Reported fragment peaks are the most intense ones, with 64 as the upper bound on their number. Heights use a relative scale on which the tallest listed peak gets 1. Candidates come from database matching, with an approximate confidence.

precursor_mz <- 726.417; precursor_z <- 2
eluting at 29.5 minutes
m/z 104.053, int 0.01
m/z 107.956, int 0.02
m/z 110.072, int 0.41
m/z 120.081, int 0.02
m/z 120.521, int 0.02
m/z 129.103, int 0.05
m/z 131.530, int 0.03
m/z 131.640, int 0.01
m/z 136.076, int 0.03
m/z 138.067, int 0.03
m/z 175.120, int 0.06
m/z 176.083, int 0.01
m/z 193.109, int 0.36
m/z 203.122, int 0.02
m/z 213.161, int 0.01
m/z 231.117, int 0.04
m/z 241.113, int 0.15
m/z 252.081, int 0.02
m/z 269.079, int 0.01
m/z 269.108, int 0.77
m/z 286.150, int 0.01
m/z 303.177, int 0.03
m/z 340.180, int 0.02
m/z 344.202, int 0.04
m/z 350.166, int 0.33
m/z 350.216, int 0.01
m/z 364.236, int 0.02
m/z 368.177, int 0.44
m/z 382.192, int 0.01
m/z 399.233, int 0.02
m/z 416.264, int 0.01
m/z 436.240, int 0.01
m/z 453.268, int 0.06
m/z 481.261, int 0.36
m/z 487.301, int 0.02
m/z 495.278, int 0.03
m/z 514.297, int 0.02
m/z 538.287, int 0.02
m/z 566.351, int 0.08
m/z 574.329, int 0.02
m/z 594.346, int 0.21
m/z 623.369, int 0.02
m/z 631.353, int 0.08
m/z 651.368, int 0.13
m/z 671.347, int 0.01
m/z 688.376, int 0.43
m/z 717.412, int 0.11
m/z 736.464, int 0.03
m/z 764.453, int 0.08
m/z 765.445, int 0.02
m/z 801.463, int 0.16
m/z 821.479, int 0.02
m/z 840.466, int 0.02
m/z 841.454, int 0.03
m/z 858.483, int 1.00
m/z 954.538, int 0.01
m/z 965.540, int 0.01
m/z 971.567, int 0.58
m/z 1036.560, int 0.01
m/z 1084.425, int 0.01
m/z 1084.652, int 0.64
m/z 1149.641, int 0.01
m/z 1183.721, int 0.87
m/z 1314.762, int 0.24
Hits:
#1 HMVLLGIGGSALGAR: 99%
PTMs: none | Molecular formula: C63H110N20O17S | Calculated mass: 1450.8079 Da | Backbone bonds with an ion: 13 of 14 | Source protein: Glucose-6-phosphate isomerase (pgi, Q725H4) | Taxon: Nitratidesulfovibrio vulgaris | Observed mass: 1450.819 Da
Ions assigned: 175.120: y1+, 303.177: y3+, 416.264: y4+, 487.301: y5+, 574.329: y6+, 631.353: y7+, 688.376: y8+, 801.463: y9+, 858.483: y10+, 971.567: y11+, 1084.652: y12+, 1183.721: y13+, 1314.762: y14+, 269.108: b2+, 368.177: b3+, 481.261: b4+, 594.346: b5+, 651.368: b6+, 764.453: b7+, 821.479: b8+, 1036.560: b11+, 1149.641: b12+, 286.150: y3-NH3+, 399.233: y4-NH3+, 671.347: y8-NH3+, 840.466: y10-H2O+, 841.454: y10-NH3+, 954.538: y11-NH3+, 350.166: b3-H2O+, 241.113: a2+, 340.180: a3+, 453.268: a4+, 566.351: a5+, 623.369: a6+, 717.412: prec-H2O++, 203.122: internal MV-CO, 213.161: internal VL, 231.117: internal MV, 344.202: internal MVL, 104.053: imm M, 110.072: imm H

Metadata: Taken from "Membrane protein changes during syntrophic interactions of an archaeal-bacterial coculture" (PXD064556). The study covers Nitratidesulfovibrio vulgaris str. Hildenborough and Methanococcus maripaludis S2. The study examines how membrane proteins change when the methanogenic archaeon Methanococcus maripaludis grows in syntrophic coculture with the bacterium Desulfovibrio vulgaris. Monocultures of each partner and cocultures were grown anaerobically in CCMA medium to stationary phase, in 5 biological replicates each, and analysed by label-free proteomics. Conditions of this sample: material: whole cells; medium: CCMA medium, anaerobic, 37 °C; time: stationary phase. Enzyme used for proteolysis: trypsin. Acquired on Orbitrap Exploris 480 with HCD.